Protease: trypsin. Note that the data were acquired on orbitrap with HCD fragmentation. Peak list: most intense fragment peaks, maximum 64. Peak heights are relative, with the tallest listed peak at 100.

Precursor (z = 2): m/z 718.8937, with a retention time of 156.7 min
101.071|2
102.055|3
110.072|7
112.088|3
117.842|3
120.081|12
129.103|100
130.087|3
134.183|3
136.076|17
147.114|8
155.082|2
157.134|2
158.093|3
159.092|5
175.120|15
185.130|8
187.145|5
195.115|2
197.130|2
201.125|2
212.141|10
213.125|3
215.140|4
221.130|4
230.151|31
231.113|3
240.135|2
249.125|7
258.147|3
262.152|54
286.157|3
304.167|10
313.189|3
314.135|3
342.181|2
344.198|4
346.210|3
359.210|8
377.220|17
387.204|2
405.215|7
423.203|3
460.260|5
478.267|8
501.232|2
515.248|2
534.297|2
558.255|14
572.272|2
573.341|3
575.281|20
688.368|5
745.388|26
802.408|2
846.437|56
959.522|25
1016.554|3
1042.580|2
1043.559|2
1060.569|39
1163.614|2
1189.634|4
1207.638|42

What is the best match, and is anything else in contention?
TKFTITGLPTDSR
Estimated probability: 99%
Alternatives: nothing close

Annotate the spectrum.
175.12 is y(1); 262.15 is y(2); 575.28 is y(5); 688.37 is y(6); 745.39 is y(7); 846.44 is y(8); 959.52 is y(9); 1060.57 is y(10); 1207.64 is y(11); 230.15 is b(2); 377.22 is b(3); 478.27 is b(4); 158.09 is y(1)-NH3; 558.26 is y(5)-NH3; 1189.63 is y(11)-H2O; 212.14 is b(2)-H2O; 213.13 is b(2)-NH3; 359.21 is b(3)-H2O; 460.26 is b(4)-H2O; 573.34 is b(5)-H2O; 187.15 is int. TI-CO; 197.13 is int. TI-H2O; 215.14 is int. TI; 221.13 is int. FT-CO; 231.11 is int. FT-H2O; 249.13 is int. FT; 314.14 is int. PTD; 112.09 is imm. R-NH3; 120.08 is imm. F

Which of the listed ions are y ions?
y1, y2, y5, y6, y7, y8, y9, y10 and y11.

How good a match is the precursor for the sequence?
Computed m/z 718.8908, giving +4.0 ppm error.

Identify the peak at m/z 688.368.
The signal at m/z 688.368 corresponds to y(6), namely the last 6 residues (LPTDSR), charge 1+.

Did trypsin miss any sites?
Yes, 1: after K2.